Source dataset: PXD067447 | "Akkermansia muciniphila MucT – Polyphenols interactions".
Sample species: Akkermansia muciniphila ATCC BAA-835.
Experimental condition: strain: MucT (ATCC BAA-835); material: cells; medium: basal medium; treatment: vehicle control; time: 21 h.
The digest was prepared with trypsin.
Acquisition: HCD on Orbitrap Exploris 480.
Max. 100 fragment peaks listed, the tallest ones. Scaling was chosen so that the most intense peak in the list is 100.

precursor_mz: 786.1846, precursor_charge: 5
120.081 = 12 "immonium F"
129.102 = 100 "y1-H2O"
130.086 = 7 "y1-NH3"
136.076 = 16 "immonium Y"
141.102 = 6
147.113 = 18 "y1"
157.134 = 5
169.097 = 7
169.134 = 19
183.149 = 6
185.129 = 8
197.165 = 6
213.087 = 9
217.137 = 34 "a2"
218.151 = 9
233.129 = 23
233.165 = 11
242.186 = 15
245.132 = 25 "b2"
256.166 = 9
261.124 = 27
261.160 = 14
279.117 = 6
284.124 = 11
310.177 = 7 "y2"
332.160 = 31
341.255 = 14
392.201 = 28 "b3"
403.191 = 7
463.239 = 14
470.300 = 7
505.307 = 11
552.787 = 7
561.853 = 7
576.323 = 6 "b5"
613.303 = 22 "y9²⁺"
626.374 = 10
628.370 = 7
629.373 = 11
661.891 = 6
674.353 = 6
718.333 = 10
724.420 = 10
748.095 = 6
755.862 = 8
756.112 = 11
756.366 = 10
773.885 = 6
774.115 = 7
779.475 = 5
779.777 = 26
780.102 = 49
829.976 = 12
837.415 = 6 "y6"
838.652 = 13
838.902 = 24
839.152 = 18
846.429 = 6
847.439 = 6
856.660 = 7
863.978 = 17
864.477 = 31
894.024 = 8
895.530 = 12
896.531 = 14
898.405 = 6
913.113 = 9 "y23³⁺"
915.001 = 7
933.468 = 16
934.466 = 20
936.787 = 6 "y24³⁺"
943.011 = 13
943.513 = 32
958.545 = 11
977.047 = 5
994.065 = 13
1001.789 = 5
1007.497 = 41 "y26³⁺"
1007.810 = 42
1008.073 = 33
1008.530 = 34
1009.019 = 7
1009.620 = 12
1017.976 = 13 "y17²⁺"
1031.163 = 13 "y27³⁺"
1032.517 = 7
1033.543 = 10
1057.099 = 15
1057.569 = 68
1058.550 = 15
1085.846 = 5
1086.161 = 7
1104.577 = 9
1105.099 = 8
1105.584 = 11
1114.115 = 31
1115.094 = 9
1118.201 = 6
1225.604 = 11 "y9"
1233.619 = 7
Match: IMFLAPYAPDAPDFSKKPYTGNGGYPQYHYNIYK, probability 90%
Mods: none
Chemical formula: C187H260N42O50S
Monoisotopic mass: 3925.8814 Da
Error: +1.3 ppm
Cleavages seen: 12 of 33
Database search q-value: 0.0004
Protein: ATP-grasp domain-containing protein (Amuc_0730, B2UQ32)
Precursor neutral mass: 3925.887 Da
Order not shown by the fragments: I1-M2, L4-A5, P6-Y7, P9-D10, P12-K17, P18-Y25, P26-Y28, H29-I32
Probably mixed in: KLVEGTPAVILEAVSKDEANAAK (3+, m/z 785.10): 218.15 (y2), 242.19 (b2), 341.26 (b3), 470.30 (b4), 628.37 (b6), 718.33 (y7), 846.43 (y8), 895.53 (b9), 933.47 (y9)